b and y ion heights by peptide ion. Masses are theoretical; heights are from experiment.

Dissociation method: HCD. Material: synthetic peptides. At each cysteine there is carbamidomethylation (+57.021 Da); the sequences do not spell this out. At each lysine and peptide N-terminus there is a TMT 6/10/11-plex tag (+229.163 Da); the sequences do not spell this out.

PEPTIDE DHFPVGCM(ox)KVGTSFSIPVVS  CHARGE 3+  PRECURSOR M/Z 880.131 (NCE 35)
205.118	27	y2
315.166	16	b3(2+)
345.197	51	b1
363.692	11	b4(2+)
401.239	42	y4
413.226	18	b5(2+)
441.737	6	b6(2+)
482.256	64	b2
514.324	4	y5
521.753	6	b7(2+)
595.270	3	b8(2+)
629.324	100	b3
726.377	7	b4
773.899	15	b9(2+)
823.433	26	b10(2+)
825.446	13	b5
851.944	14	b11(2+)
882.467	6	b6
902.468	6	b12(2+)
945.984	9	b13(2+)
1005.534	11	y17(2+)
1019.518	13	b14(2+)
1063.034	29	b15(2+)
1079.068	12	y18(2+)
1119.576	17	b16(2+)

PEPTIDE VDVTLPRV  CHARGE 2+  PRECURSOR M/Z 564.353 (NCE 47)
274.187	2	y2
329.239	18	b1
371.240	22	y3
444.266	100	b2
484.324	4	y4
505.813	3	b7(2+)
543.334	52	b3
585.372	47	y5
644.382	68	b4
684.440	30	y6
757.466	13	b5
799.467	11	y7

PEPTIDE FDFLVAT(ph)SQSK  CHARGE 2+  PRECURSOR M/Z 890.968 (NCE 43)
376.276	18	y1
377.239	14	b1
463.308	16	y2
492.266	100	b2
591.366	4	y3
639.334	51	b3
678.398	11	y4
752.418	36	b4
851.486	14	b5
922.524	4	b6

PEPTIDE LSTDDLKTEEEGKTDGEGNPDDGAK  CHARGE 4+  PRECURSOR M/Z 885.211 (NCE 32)
504.334	100	y3
619.361	67	y4
761.388	67	b5
784.091	100	b15(3+)
831.441	67	y6
881.455	100	y13(2+)
903.134	67	b19(3+)
926.485	33	y20(3+)
974.487	67	y15(2+)
1188.569	67	y10

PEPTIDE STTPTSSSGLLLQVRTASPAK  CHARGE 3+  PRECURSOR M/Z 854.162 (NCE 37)
317.202	57	b1
376.276	100	y1
418.250	57	b2
519.298	70	b3
529.830	4	y8(2+)
544.366	62	y3
593.859	6	y9(2+)
616.350	4	b4
631.398	32	y4
650.401	8	y10(2+)
702.435	19	y5
706.943	6	y11(2+)
717.398	17	b5
763.485	4	y12(2+)
791.996	4	y13(2+)
803.482	23	y6
804.430	17	b6
835.512	13	y14(2+)
879.028	6	y15(2+)
879.502	9	b15(2+)
891.462	11	b7
922.544	9	y16(2+)
959.584	8	y7
973.068	11	y17(2+)
978.494	9	b8
1021.594	53	y18(2+)
1035.516	43	b9
1057.586	4	b19(2+)
1058.652	6	y8
1072.118	9	y19(2+)
1122.642	9	y20(2+)
1148.600	28	b10
1186.711	9	y9
1261.684	13	b11
1299.795	11	y10
1374.768	6	b12
1412.879	9	y11
1502.826	6	b13
1582.984	6	y13
1757.048	6	y15
1844.080	8	y16